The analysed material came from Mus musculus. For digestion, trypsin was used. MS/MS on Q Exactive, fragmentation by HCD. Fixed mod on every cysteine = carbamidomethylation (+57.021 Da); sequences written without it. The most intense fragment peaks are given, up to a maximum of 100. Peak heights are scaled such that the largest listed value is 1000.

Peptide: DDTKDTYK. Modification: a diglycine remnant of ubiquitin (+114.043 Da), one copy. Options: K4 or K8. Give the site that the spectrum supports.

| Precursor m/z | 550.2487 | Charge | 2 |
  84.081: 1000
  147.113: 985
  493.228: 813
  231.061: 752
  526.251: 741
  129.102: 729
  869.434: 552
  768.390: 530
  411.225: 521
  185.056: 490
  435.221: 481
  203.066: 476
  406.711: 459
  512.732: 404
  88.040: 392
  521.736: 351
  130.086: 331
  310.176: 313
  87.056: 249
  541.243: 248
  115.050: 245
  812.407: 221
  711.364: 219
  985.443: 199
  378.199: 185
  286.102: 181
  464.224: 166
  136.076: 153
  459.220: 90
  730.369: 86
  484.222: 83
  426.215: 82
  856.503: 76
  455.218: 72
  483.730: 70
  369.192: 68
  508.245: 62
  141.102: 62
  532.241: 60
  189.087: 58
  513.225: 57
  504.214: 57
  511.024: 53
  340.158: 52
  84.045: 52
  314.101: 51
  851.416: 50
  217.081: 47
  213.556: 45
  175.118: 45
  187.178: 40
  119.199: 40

y1 at 147.113, y3 at 411.225 and y4 at 526.251 will fit K4 but will not fit K8. The peptide is DDTK(gg)DTYK; the site is K4.

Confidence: 0.99
Fragment assignments:
84.081	Imm-K-NH3
147.113	y1
231.061	b2
526.251	y4
129.102	y1-H2O
869.434	y6
768.390	y5
411.225	y3
435.221	y6²⁺
203.066	a2
88.040	a1
130.086	y1-NH3
310.176	y2
541.243	precursor-H2O²⁺
136.076	Imm-Y
459.220	internal DTK(gg)
484.222	y7-NH3²⁺
426.215	y6-H2O²⁺
483.730	y7-H2O²⁺
508.245	y4-H2O
189.087	internal DT-CO
314.101	b3-H2O
217.081	internal DT